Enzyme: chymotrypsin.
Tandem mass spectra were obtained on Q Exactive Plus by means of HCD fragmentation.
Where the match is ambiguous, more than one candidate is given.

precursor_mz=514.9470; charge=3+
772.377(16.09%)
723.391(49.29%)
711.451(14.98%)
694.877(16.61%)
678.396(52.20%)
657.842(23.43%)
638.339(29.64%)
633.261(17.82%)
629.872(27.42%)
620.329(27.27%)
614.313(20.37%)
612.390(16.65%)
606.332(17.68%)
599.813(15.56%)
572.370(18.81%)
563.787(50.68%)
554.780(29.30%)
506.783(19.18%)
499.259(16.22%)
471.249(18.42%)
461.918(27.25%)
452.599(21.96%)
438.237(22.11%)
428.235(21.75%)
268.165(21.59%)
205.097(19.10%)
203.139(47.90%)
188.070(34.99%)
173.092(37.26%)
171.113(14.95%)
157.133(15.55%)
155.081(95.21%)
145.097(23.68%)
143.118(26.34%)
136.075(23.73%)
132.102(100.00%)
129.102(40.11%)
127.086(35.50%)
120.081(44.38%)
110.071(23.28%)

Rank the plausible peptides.
PGIADRMQKEITAL [near certain]

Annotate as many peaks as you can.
[(132.102, "y(1)"), (155.081, "b(2)"), (563.787, "b(10)(2+)"), (723.391, "y(13)(2+)"), (203.139, "y(2)"), (173.092, "internal TA"), (127.086, "a(2)"), (638.339, "y(11)(2+)"), (554.780, "b(10)-H2O(2+)"), (620.329, "b(11)(2+)"), (143.118, "internal GI-CO"), (145.097, "internal TA-CO"), (268.165, "b(3)"), (694.877, "y(12)(2+)"), (171.113, "internal GI")]

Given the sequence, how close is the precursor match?
Calculated m/z: 514.9485; error: -2.8 ppm.